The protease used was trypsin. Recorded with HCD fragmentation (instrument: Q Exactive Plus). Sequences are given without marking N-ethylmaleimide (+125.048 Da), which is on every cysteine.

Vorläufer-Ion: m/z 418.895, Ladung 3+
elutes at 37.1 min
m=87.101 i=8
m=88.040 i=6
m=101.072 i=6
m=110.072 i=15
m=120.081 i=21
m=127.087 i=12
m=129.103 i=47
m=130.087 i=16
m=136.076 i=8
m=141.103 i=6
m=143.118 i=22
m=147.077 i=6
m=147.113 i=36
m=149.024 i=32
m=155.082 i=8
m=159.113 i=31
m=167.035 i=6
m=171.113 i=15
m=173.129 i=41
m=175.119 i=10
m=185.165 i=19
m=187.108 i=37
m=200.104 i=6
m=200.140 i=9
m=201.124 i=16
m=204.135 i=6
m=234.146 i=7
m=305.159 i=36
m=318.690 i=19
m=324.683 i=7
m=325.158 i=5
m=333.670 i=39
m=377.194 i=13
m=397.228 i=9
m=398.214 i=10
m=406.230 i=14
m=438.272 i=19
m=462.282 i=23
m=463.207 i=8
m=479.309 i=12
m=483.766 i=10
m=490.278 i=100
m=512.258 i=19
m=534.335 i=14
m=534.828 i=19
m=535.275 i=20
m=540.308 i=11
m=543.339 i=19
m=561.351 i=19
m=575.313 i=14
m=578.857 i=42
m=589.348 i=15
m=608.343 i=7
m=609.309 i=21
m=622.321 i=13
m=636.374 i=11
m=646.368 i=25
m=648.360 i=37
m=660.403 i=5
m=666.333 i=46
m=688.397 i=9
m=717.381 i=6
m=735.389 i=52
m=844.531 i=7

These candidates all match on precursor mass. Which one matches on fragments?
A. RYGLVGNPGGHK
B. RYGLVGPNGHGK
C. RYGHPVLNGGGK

It's B: RYGLVGPNGHGK.

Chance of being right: 99%
Marked peaks: 110.072: imm(H); 129.103: y1-H2O; 130.087: y1-NH3; 136.076: imm(Y); 147.113: y1; 187.108: y2-NH3; 204.135: y2; 305.159: y6++; 325.158: y7-NH3++; 333.670: y7++; 377.194: b3; 398.214: y4; 462.282: a4; 463.207: internal-PNGHG; 490.278: b4; 512.258: y5; 561.351: a5; 589.348: b5; 609.309: y6; 646.368: b6; 666.333: y7
Probably co-isolated: VSIETASK (2+), giving 234.146: y2; 406.230: y4; 535.275: y5; 648.360: y6; 735.389: y7